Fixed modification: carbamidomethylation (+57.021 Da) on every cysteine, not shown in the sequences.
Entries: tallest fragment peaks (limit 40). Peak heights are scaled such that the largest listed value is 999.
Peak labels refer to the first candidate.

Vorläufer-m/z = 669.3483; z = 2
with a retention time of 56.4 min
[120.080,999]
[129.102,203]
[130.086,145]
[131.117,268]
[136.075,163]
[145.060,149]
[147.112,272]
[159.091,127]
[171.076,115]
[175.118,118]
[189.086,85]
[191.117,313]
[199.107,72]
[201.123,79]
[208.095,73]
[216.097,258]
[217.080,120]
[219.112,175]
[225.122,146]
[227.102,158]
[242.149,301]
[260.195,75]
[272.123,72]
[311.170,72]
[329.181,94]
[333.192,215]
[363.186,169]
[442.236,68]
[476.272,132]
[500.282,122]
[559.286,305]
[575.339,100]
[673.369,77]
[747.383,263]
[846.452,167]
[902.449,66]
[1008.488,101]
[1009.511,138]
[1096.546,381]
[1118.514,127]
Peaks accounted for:
| m/z | ion |
|---|---|
| 147.112 | y1 |
| 363.186 | y3 |
| 476.272 | y4 |
| 575.339 | y5 |
| 747.383 | y7 |
| 846.452 | y8 |
| 1009.511 | y9 |
| 1096.546 | y10 |
| 242.149 | b2 |
| 329.181 | b3 |
| 129.102 | y1-H2O |
| 130.086 | y1-NH3 |
| 225.122 | b2-NH3 |
| 311.170 | b3-H2O |
| 272.123 | int. VGD |
| 136.075 | immonium Y |
Candidates, best first:
#1 IQSYVGDVLSEK - very high, 99%
Elemental formula: C59H96N14O21
Calculated mass: 1336.6874 Da
Precursor error: -4.0 ppm
Share of listed intensity explained: 40%
Protein: Telomeric repeat-binding factor 1 (Terf1, P70371)
Organism: Mus musculus
Precursor neutral mass: 1336.682 Da
Stretches of unproven order: I1-Q2, G6-D7, S10-E11

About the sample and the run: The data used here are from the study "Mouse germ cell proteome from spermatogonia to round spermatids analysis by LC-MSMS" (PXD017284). The sample comes from Mus musculus. Sample details: material: male germ cells; fraction: fraction 1. Proteins were subjected to digestion with trypsin. Instrument: Q Exactive HF (fragmentation by HCD).